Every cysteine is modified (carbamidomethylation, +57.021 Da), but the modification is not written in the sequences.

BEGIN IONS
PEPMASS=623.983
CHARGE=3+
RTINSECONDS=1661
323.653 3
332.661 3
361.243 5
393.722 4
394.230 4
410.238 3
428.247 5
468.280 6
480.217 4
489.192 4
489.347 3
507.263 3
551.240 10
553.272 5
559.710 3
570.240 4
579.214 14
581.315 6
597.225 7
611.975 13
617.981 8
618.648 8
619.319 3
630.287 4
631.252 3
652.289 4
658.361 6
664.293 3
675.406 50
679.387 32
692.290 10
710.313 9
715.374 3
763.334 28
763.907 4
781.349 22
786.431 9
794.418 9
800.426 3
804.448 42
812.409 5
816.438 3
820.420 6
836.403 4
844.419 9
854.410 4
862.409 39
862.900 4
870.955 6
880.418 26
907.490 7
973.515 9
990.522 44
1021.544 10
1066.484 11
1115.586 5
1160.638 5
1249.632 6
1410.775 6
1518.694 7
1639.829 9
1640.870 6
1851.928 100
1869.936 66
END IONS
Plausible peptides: {"ETNDHIAVWEGEKLTK": "99%"}
Modified residues: none; Elemental formula: C82H128N22O28; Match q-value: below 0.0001; Neutral mass: 1868.927 Da; Residues the ladder does not order: N3-D4, G11-E12, L14-T15
Fragment assignments: 1869.94: precursor | 675.41: y6 | 990.52: y8 | 804.45: y7 | 862.41: b15 2+ | 763.33: b7-H2O | 880.42: b8 | 781.35: b7 | 579.21: b5-H2O | 1066.48: b9 | 692.29: b6-H2O | 1639.83: y14 | 786.43: y7-H2O | 710.31: b6 | 973.52: y8-NH3 | 617.98: precursor-H2O 3+ | 597.23: b5 | 1410.78: y12 | 870.96: y15 2+ | 820.42: y14 2+ | 361.24: y3 | 1160.64: y10 | 480.22: internal NDHI | 393.72: y7-H2O 2+ | 489.35: y4

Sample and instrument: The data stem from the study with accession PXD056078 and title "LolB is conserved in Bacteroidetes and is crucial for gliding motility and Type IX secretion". The sample was obtained from Flavobacterium johnsoniae. Protein digestion was performed with trypsin. MS used: timsTOF Pro.